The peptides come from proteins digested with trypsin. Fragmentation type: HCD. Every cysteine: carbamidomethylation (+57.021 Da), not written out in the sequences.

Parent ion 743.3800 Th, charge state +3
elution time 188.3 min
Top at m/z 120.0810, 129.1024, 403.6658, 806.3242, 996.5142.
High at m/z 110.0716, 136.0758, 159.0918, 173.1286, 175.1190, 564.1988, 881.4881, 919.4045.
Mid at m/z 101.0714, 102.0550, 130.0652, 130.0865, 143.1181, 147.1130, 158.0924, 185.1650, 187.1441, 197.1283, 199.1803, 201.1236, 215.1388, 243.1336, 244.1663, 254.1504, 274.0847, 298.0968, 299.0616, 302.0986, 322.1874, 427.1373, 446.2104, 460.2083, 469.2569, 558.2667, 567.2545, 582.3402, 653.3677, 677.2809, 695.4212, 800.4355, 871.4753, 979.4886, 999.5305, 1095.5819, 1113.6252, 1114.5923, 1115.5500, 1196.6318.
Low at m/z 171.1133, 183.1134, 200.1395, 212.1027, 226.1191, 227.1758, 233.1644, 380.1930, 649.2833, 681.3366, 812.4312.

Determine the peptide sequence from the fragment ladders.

The precursor ion (m/z 743.3800, charge 3+) has a neutral mass of 2227.118 Da.

The y ladder begins at 19.018 (water plus a proton) and is read from the C-terminus:
y1 175.1190: +156.1012 = R
y2 322.1874: +147.0684 = F
y3 469.2569: +147.0695 = F
y4 582.3402: +113.0833 = L/I
y5 695.4212: +113.0810 = L/I
y ion 881.4881: +186.0669 = a gap (could be W, or A + D, or E + G, in either order)
y ion 996.5142: +115.0261 = a gap consistent with D
y ion 1095.5819: +99.0677 = V
y ion 1196.6318: +101.0499 = T
Spacing between the final y ion and MH+: 1031.49 = an unread stretch

Start at 1.007 (a proton) and follow the b series from the N-terminus:
b2 298.0968: +297.0895 = a gap (could be C(+57.02) + H, in either order)
b3 427.1373: +129.0405 = E
b4 564.1988: +137.0615 = H
b5 677.2809: +113.0821 = L/I
b6 806.3242: +129.0433 = E
b7 919.4045: +113.0803 = L/I

b 919.4045 plus y 1196.6318 differs from the neutral mass plus two protons by 113.10 = L/I

Sequence with mass gaps: [297.0895]EHLELLTV[115.0261][186.0669]LLFFR. Read L as L or I.

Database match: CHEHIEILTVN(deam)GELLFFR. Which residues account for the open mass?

The gap of 297.0895 is C(cam)H, calculated 297.090.
The gap of 115.0261 is N(deam), calculated 115.027.
The gap of 186.0669 is GE, calculated 186.064.
The peptide's calculated mass is 2227.110 Da.

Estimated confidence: 0.99
Peak assignments: 102.0550 is immonium E | 110.0716 is immonium H | 120.0810 is immonium F | 158.0924 is y_1-NH3 | 173.1286 is internal TV-CO | 175.1190 is y_1 | 183.1134 is internal TV-H2O | 187.1441 is internal LT-CO | 197.1283 is internal LT-H2O | 199.1803 is internal IL-CO | 201.1236 is internal TV | 215.1388 is internal LT | 227.1758 is internal IL | 243.1336 is internal IE | 298.0968 is b_2 | 302.0986 is internal N(deam)GE | 322.1874 is y_2 | 380.1930 is internal EHI | 403.6658 is b_6++ | 427.1373 is b_3 | 460.2083 is b_7++ | 469.2569 is y_3 | 558.2667 is b_9-H2O++ | 564.1988 is b_4 | 582.3402 is y_4 | 649.2833 is a_5 | 677.2809 is b_5 | 695.4212 is y_5 | 806.3242 is b_6 | 881.4881 is y_7 | 919.4045 is b_7 | 979.4886 is y_8-NH3 | 996.5142 is y_8 | 1095.5819 is y_9 | 1196.6318 is y_10